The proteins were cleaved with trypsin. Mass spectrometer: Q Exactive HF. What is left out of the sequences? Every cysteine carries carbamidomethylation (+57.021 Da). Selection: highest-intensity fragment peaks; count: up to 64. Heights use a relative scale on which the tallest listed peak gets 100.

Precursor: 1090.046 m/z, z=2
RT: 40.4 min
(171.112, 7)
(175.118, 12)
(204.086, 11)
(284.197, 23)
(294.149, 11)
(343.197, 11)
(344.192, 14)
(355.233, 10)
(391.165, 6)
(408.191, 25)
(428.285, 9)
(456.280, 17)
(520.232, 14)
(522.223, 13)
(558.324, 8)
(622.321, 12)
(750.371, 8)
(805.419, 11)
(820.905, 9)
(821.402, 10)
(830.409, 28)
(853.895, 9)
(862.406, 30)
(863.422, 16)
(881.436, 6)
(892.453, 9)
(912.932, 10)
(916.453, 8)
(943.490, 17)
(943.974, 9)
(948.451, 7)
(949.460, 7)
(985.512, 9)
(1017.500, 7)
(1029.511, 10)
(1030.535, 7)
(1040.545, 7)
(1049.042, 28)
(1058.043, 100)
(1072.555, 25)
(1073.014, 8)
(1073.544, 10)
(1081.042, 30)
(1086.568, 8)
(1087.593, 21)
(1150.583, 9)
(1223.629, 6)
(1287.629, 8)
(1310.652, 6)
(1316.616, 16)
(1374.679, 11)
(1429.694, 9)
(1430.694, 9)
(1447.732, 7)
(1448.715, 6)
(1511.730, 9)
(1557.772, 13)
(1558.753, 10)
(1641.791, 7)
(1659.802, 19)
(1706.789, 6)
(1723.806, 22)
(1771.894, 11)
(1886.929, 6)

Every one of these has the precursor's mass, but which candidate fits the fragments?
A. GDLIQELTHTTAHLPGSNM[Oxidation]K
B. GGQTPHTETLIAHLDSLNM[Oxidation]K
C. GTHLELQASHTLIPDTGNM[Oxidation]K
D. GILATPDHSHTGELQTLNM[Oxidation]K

Candidate D, GILATPDHSHTGELQTLNM[Oxidation]K. Matched b and y ion counts: 4 for A, 4 for B, 5 for C and 24 for D.

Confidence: 99%
Identified fragments: 1058.043 is prec-CH4SO++, 862.406 is y15++, 1081.042 is prec-H2O++, 830.409 is y15-CH4SO++, 408.191 is y3, 284.197 is b3, 1723.806 is y15, 1659.802 is y15-CH4SO, 943.490 is b18++, 456.280 is b5, 1316.616 is b13, 344.192 is y3-CH4SO, 1557.772 is b15, 622.321 is y5, 1374.679 is y12, 294.149 is y2, 343.197 is int. LQT, 1771.894 is b17, 805.419 is b8, 1029.511 is b10, 821.402 is b16-NH3++, 912.932 is y16++, 355.233 is b4, 1430.694 is b14 iso1, 428.285 is a5, 892.453 is b9, 820.905 is b16-H2O++, 1429.694 is b14, 1150.583 is y10, 853.895 is y15-NH3++, 1511.730 is y13, 916.453 is y17-CH4SO++, 1287.629 is y11, 558.324 is y5-CH4SO, 750.371 is y6, 1447.732 is y13-CH4SO, 1641.791 is b16-NH3, 171.112 is b2, 948.451 is y17++, 1223.629 is y11-CH4SO, 391.165 is y3-NH3, 1706.789 is y15-NH3